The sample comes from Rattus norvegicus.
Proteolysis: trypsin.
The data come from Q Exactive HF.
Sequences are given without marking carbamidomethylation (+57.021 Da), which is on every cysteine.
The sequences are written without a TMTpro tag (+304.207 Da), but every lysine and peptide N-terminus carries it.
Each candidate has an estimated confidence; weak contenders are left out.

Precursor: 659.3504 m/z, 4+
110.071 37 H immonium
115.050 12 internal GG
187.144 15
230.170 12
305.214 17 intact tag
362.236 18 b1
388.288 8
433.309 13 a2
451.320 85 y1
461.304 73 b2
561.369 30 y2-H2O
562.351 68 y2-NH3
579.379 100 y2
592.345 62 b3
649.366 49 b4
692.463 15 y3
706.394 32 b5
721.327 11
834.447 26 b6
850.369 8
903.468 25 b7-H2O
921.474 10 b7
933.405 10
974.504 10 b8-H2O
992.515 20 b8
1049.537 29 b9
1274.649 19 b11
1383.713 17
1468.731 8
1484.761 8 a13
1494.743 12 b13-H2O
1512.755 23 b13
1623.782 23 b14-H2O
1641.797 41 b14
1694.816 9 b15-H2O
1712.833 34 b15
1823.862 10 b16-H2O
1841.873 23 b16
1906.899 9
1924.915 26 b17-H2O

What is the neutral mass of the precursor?
It is 2633.372 Da, since (m/z − 1.00728) × 4 gives that value.

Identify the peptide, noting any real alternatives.
GVMGGQSAGPQHTEAETIQK
Reliability: 99%

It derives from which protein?
General vesicular transport factor p115 (Uso1, P41542), residues 6 to 25.

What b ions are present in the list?
b1, b2, b3, b4, b5, b6, b7, b8, b9, b11, b13, b14, b15 and b16.

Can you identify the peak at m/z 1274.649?
m/z 1274.649: b11, the first 11 residues (GVMGGQSAGPQ), charge 1+.

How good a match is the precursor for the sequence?
Since the calculated m/z is 659.3505, the error works out to -0.1 ppm.